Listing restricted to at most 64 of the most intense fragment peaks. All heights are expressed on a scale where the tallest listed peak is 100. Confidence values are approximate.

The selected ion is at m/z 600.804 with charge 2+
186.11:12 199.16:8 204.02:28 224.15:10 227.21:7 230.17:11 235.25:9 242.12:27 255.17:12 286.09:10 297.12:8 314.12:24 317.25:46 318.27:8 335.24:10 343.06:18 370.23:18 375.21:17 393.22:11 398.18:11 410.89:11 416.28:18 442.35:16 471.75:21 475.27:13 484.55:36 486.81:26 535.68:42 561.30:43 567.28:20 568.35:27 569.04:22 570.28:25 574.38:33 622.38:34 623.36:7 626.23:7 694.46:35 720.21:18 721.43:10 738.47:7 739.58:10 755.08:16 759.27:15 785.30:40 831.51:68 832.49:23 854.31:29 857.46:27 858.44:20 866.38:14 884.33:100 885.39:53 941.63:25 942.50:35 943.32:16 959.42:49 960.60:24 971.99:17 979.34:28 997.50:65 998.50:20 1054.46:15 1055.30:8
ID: [Delta:H(2)C(2)]-SQQHDYVIGK [good]
Theoretical neutral mass: 1199.5935 Da
Intensity explained: 50%
Bond coverage: 8 of 9
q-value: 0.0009
Protein: Putative TrmH family tRNA/rRNA methyltransferase YacO (yacO, Q06753)
Ions assigned:
884.33,b7
831.51,y7
997.50,b8
885.39,b7+i
959.42,y8
317.25,y3
785.30,b6
694.46,y6
622.38,b5
979.34,b8-H2O
204.02,y2
242.12,b2
960.60,y8+i
832.49,y7+i
998.50,b8+i
370.23,b3
416.28,y4
1054.46,b9
866.38,b7-H2O
186.11,y2-H2O
224.15,b2-H2O
1055.30,b9+i
623.36,b5+i

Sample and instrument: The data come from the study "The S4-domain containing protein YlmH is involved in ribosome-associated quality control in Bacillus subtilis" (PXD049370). Sample species: Bacillus subtilis subsp. subtilis str. 168. Sample conditions: strain: 168; material: cells; medium: LB; extract: anti-FLAG affinity pull-down, in-gel tryptic digest. Digestion was done with trypsin. For these measurements the instrument was Q Exactive Plus. The fragment scans are low resolution (about ±0.5 m/z).